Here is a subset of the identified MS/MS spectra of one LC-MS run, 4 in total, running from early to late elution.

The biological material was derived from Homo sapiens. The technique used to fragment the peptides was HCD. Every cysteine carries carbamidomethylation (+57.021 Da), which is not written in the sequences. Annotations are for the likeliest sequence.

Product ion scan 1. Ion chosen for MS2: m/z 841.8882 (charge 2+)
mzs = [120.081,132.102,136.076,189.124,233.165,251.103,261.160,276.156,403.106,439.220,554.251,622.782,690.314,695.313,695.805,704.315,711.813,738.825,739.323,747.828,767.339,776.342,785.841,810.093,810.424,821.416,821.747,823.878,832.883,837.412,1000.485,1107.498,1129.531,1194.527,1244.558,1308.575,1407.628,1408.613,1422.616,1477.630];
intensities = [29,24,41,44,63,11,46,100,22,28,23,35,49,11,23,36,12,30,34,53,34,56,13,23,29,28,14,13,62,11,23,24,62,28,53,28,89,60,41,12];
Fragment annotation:
120.08  imm F
132.10  y1+
136.08  imm Y
189.12  y2+
233.17  a2+
251.10  int YS
261.16  b2+
276.16  y3+
439.22  y4+
554.25  y5+
622.78  b11++
695.31  b12-H2O++
695.81  b12-NH3++
704.32  b12++
711.81  y13++
738.83  b13-H2O++
739.32  b13-NH3++
747.83  b13++
767.34  b14-H2O++
776.34  b14++
832.88  precursor-H2O++
1000.49  b9+
1107.50  y10+
1129.53  b10+
1194.53  y11+
1244.56  b11+
1308.58  y12+
1407.63  b12+
1422.62  y13+
1477.63  b13-NH3+
First choice: LFNNSSSHLEDYSGL
ID confidence: near certain
Mods: none; Calculated monoisotopic mass: 1681.7584 Da

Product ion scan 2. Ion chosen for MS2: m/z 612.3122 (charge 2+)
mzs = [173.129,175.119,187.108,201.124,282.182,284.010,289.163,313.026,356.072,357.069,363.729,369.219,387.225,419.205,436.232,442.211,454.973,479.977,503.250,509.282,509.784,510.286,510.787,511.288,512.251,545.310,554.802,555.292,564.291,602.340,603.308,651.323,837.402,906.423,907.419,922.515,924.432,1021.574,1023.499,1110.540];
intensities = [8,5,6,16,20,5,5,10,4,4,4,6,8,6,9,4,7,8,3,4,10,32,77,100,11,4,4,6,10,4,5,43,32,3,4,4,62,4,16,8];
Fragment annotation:
173.13  a2+
175.12  y1+
187.11  int SV
201.12  b2+
282.18  b3-H2O+
289.16  y2+
369.22  b4-H2O+
387.23  b4+
419.21  y6++
436.23  y3+
503.25  y8-H2O++
512.25  y8++
555.29  b5-H2O+
564.29  y4+
603.31  precursor-H2O++
651.32  y5+
837.40  y6+
906.42  y7-H2O+
907.42  y7-H2O+ isotope
924.43  y7+
1023.50  y8+
1110.54  y9+
First choice: LSVSWSQFNR
ID confidence: near certain
Mods: none; Calculated monoisotopic mass: 1222.6095 Da

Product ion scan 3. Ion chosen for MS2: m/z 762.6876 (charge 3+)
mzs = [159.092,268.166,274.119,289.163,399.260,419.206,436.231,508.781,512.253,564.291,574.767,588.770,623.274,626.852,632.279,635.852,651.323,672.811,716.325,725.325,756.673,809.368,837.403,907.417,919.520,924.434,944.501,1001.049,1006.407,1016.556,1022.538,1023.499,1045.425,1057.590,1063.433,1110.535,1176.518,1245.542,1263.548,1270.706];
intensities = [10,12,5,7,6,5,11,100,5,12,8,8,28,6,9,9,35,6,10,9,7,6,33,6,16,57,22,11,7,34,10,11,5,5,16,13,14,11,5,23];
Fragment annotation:
159.09  imm W
274.12  int SW
289.16  y2+
419.21  y6++
436.23  y3+
512.25  b5+
564.29  y4+
623.27  b6-H2O+
632.28  b12++
651.32  y5+
672.81  b13-H2O++
716.33  b14-H2O++
725.33  b14++
809.37  b15-H2O++
837.40  y6+
924.43  y7+
1006.41  b9+
1023.50  y8+
1045.43  b10-H2O+
1063.43  b10+
1110.54  y9+
1176.52  b11+
1245.54  b12-H2O+
1263.55  b12+
First choice: SSSHLEDYSGLSVSWSQFNR
ID confidence: near certain
Mods: none; Calculated monoisotopic mass: 2285.0349 Da

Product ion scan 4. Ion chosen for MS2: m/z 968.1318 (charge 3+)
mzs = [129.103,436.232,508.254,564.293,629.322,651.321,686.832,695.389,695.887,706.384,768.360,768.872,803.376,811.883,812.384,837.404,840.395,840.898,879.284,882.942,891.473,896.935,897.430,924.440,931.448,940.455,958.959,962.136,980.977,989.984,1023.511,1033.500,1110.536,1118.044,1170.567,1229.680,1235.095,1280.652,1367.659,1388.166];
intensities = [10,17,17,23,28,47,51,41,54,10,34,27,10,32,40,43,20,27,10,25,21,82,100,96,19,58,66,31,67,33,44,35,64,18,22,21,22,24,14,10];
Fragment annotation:
436.23  y3+
508.25  b9++
564.29  y4+
629.32  b11++
651.32  y5+
686.83  b12++
768.36  b13++
803.38  b14-NH3++
811.88  b14++
812.38  b14++ isotope
837.40  y6+
840.40  b15++
840.90  b15++ isotope
896.94  b16++
897.43  b16++ isotope
924.44  y7+
931.45  b17-H2O++
940.46  b17++
962.14  precursor-H2O+++
980.98  b18-H2O++
989.98  b18++
1023.51  y8+
1033.50  b19++
1110.54  y9+
1118.04  b20-NH3++
1280.65  y11+
1367.66  y12+
First choice: KLFNNSSSHLEDYSGLSVSWSQFNR
ID confidence: near certain
Mods: none; Calculated monoisotopic mass: 2901.3682 Da